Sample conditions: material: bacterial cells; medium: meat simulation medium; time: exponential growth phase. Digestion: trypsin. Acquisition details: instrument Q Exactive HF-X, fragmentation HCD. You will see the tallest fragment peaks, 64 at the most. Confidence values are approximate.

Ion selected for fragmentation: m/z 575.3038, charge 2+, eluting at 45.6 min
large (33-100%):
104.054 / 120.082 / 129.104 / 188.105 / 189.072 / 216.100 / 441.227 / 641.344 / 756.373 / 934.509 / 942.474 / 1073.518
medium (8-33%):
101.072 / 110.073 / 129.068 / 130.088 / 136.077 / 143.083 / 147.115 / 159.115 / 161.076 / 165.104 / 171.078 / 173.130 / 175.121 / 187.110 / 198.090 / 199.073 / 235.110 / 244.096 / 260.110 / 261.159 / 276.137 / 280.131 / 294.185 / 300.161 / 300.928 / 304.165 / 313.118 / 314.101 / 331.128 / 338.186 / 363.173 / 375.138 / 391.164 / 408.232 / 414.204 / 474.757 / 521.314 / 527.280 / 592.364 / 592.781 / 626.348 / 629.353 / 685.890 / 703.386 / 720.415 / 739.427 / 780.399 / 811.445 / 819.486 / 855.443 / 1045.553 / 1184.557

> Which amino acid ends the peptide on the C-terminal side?
K = lysine.

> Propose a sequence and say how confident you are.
{"NTDVQALFNK": "secure"}

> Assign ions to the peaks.
101.072,Imm-Q
120.082,Imm-F
129.104,y1-H2O
130.088,y1-NH3
147.115,y1
188.105,a2
198.090,b2-H2O
199.073,b2-NH3
216.100,b2
261.159,y2
313.118,b3-H2O
314.101,b3-NH3
331.128,b3
408.232,y3
414.204,int DVQA
521.314,y4
703.386,y6-NH3
720.415,y6
819.486,y7
934.509,y8
Probable co-eluting peptide: MGADFQMSVDSIHER, 3+, precursor 574.93. Ions: y1 175.121, b2 189.072, b3 260.110, y2 304.165, b4 375.138, y3 441.227, y5 641.344, y6 756.373, y7 855.443, y8 942.474, y9 1073.518